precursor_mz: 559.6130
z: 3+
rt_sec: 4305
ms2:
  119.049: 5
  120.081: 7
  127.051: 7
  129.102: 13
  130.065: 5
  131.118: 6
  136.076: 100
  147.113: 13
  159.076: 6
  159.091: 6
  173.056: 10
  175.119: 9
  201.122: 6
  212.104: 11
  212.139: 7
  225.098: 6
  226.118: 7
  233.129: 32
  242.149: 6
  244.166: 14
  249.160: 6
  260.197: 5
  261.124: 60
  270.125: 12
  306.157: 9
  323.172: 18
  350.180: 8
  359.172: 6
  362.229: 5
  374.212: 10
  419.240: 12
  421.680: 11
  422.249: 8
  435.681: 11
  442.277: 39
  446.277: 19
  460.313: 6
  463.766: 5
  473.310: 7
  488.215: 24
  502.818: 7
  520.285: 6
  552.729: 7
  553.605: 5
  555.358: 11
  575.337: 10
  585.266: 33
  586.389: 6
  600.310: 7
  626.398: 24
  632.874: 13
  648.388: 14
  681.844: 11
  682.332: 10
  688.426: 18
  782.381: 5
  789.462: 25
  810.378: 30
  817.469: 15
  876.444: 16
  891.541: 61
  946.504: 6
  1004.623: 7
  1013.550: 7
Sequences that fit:
1) QWYE[Carbamidomethyl]SHYALPLGR 85%
Chemical formula: C78H109N21O21 | Precursor mass error: +3.9 ppm | Share of listed intensity explained: 29% | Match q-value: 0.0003 | Protein: Small ribosomal subunit protein eS8 (RPS8, P62241) | Position in protein: 111-123 | Organism: Homo sapiens | Precursor neutral mass: 1675.817 Da
Fragment matches: [(136.08, "imm Y"), (442.28, "y4"), (789.46, "y7"), (626.40, "y6"), (555.36, "y5"), (435.68, "b6-H2O++"), (681.84, "y11++"), (175.12, "y1"), (1013.55, "y9"), (552.73, "b8-H2O++"), (600.31, "y10++"), (159.09, "imm W"), (553.61, "precursor-H2O+++"), (463.77, "y8++")]

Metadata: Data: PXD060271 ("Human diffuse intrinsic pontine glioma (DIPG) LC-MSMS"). Sample origin: Homo sapiens. The digest was prepared with trypsin. Fragmentation by HCD; spectra measured on Q Exactive HF.